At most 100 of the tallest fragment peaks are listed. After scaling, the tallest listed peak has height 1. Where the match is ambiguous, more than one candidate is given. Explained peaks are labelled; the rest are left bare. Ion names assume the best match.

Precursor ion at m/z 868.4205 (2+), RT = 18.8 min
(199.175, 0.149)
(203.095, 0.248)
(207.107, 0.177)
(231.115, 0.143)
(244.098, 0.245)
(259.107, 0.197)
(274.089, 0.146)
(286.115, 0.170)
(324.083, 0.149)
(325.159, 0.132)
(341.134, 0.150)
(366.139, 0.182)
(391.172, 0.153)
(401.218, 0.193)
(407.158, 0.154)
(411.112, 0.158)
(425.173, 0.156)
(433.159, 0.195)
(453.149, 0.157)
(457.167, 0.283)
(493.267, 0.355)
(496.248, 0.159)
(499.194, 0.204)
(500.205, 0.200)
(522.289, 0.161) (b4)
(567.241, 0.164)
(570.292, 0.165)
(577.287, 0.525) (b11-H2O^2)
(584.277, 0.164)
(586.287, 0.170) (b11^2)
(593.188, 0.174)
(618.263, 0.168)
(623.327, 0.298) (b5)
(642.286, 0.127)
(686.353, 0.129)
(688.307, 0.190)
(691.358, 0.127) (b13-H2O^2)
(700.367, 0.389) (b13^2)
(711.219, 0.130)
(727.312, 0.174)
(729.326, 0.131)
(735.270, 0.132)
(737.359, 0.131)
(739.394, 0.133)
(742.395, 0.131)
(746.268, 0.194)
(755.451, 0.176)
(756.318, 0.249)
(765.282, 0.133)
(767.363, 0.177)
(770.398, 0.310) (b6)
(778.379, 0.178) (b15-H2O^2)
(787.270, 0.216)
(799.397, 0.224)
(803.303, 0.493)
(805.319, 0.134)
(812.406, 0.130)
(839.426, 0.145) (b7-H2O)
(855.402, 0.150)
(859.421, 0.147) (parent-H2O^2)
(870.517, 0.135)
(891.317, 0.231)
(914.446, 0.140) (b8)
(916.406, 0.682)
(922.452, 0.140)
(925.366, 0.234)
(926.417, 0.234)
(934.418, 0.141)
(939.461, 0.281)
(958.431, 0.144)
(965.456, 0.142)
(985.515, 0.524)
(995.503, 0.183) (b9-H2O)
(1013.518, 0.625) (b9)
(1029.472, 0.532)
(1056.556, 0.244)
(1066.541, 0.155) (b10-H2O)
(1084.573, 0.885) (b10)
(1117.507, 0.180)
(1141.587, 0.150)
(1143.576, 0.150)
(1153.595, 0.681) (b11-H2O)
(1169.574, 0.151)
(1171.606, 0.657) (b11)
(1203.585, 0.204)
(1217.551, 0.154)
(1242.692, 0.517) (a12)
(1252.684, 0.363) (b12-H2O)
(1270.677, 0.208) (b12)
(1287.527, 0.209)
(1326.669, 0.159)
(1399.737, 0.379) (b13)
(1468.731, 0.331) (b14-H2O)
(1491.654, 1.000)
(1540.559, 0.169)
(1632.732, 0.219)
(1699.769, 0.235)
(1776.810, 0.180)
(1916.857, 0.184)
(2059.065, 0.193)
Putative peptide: DLRHTFSGVASVESSSG
Est. probability: 99%
Other possibilities: none in contention
Mods: none | Formula: C72H114N22O28 | Theoretical neutral mass: 1734.8173 Da | Error: +5.3 ppm | Explained intensity: 32% | Bonds covered: 9 of 16 | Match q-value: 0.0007 | Organism: Bos taurus

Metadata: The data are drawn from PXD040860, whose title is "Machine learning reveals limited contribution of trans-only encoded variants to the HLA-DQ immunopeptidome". Organism(s): Homo sapiens. Keep in mind that nobody digested this sample with a protease before measuring it. MS/MS acquired on TripleTOF 5600.